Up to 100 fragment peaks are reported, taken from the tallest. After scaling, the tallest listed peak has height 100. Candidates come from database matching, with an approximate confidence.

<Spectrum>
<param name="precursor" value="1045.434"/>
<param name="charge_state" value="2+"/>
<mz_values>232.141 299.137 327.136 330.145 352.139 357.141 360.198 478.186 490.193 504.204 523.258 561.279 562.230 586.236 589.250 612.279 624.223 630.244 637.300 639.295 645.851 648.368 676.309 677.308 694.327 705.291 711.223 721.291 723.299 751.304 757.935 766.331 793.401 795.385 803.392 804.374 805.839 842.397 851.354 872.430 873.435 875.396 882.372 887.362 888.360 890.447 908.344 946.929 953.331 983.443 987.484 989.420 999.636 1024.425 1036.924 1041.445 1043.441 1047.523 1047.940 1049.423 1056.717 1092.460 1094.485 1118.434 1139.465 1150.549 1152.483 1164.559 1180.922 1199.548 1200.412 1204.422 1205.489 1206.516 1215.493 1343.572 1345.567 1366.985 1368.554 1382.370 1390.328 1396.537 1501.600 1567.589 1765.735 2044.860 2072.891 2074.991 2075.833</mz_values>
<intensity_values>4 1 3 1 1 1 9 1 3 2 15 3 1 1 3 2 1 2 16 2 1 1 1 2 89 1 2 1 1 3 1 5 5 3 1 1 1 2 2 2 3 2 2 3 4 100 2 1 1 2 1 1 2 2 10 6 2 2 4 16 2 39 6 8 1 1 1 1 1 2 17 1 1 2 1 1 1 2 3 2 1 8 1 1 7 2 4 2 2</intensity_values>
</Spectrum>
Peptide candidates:
#1 YYYVC(cam)HYC(triox)PVGNYQGR [fairly high, 90%]
Chemical formula: C93H124N24O28S2 | Theoretical neutral mass: 2088.8458 Da | Explained intensity: 65% | Protein: Cysteine-rich secretory protein 1 (Crisp1, Q03401) | Measured neutral mass: 2088.853 Da | Residues whose order the peaks leave open: C5-Y7, G15-R16
Peak assignments: y2 232.14, y3 360.20, y4 523.26, y5 637.30, y6 694.33, y7 793.40, y8 890.45, y9 1041.45, y12 1501.60, y12++ 751.30, y14++ 882.37, b2 327.14, b3 490.19, b7 1049.42, b8 1200.41, b10 1396.54, b12 1567.59, y6-NH3 677.31, y8-NH3 873.44, y9-NH3 1024.43, a2 299.14, precursor-NH3++ 1036.92, int YYVC(cam) 586.24

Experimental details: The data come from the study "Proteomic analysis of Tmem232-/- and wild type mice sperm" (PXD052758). Species: Mus musculus. Sample details: material: sperm from caudal epididymis; time: 8 weeks old; multiplexed genotypes: Tmem232 knockout and wild type. Digest: trypsin. Source instrument: timsTOF Pro. Charge deconvolution was applied to those fragments whose charge was readable.